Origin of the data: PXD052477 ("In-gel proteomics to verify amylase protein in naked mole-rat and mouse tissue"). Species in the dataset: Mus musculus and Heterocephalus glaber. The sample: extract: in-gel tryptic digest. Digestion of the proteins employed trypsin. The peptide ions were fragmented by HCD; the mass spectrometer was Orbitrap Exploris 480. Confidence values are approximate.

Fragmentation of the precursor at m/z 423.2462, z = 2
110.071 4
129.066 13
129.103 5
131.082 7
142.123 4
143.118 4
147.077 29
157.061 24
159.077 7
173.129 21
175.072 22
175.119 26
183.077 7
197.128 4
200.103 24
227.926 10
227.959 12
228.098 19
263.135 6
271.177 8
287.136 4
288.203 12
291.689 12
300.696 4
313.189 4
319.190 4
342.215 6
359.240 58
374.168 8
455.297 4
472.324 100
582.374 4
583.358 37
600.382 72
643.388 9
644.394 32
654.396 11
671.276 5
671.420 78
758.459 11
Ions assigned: y1 +R = 175.119 | y2 +L = 288.203 | y3 +A = 359.240 | y4 +I = 472.324 | y5 +Q = 600.382 | y5++ = 300.696 | y6 +A = 671.420 | y7 +S = 758.459 | b2 +SS = 175.072 | b4 +AQ = 374.168 | y2-NH3 = 271.177 | y3-NH3 = 342.215 | y4-NH3 = 455.297 | y5-NH3 = 583.358 | y6-NH3 = 654.396 | b2-H2O = 157.061 | b3-H2O = 228.098 | a2 = 147.077 | int(SA-CO) = 131.082 | int(SA) = 159.077 | int(AQ) = 200.103 | int(SAQ) = 287.136 | int(AQI) = 313.189
Best hit: SSAQIALR [very strong, 99%]
PTMs: none; Theoretical neutral mass: 844.4767 Da; Share of listed intensity explained: 79%; Protein: Aldo-keto reductase family 1 member C1 homolog isoform X1 (LOC101719086, A0AAX6PTS7); Protein positions: 258-265; Species: Heterocephalus glaber; Observed mass: 844.478 Da